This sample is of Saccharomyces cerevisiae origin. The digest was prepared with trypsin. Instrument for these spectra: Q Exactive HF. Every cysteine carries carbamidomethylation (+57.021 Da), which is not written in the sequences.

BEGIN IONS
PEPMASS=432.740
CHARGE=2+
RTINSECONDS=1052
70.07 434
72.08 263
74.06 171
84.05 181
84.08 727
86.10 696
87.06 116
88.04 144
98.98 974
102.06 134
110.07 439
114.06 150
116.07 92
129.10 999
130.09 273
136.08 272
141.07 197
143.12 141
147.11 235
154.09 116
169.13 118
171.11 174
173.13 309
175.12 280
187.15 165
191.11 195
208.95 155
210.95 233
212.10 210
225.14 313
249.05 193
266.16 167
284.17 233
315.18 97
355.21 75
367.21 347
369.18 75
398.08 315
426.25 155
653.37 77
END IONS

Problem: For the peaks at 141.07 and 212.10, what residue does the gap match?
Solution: The distance between the peaks is 71.03, which fits the residue mass of alanine (A), 71.04.

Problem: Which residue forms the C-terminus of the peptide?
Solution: Residue: lysine (K).

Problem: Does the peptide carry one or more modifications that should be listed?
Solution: Yes, it carries an acetaldehyde adduct on the N-terminus.

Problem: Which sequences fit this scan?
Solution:
1. (+26.02)-NANLAAHK 85%
2. none of these 15%

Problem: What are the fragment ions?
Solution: {"imm K-NH3": 84.08, "imm L/I": 86.10, "imm N": 87.06, "imm H": 110.07, "y1-H2O": 129.10, "y1-NH3": 130.09, "b1": 141.07, "y1": 147.11, "b2": 212.10, "y2-H2O": 266.16, "y2": 284.17, "y3": 355.21, "y4": 426.25, "y6": 653.37}

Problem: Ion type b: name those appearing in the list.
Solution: b1 and b2.